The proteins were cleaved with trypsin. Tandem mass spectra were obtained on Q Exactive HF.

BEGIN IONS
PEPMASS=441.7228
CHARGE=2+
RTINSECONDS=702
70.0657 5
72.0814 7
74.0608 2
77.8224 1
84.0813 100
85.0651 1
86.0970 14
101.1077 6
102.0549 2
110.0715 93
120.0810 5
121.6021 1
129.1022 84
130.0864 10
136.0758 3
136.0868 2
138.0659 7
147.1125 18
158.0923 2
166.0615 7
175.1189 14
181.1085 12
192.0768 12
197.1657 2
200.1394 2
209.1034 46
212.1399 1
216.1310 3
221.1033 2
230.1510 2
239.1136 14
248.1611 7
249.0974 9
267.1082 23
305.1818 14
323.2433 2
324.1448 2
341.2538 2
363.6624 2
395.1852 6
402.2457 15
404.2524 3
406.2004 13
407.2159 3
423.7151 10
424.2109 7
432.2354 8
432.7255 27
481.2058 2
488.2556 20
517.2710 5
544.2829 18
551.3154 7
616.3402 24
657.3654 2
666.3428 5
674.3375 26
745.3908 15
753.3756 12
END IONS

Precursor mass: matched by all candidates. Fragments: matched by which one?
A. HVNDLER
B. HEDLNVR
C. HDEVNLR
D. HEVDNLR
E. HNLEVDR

D fits best. Totals of matched b and y ions: 2 for A, 4 for B, 4 for C, 7 for D and 2 for E.

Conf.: 90%
Assignments: 72.0814 Imm-V; 86.0970 Imm-L/I; 102.0549 Imm-E; 110.0715 Imm-H; 158.0923 y1-NH3; 175.1189 y1; 239.1136 a2; 249.0974 b2-H2O; 267.1082 b2; 402.2457 y3; 481.2058 b4; 517.2710 y4; 616.3402 y5; 745.3908 y6
Probable second peptide in the scan: KSDFVGTK/2 at m/z 441.24, with 147.1125 y1; 248.1611 y2; 305.1818 y3; 404.2524 y4; 551.3154 y5; 666.3428 y6; 753.3756 y7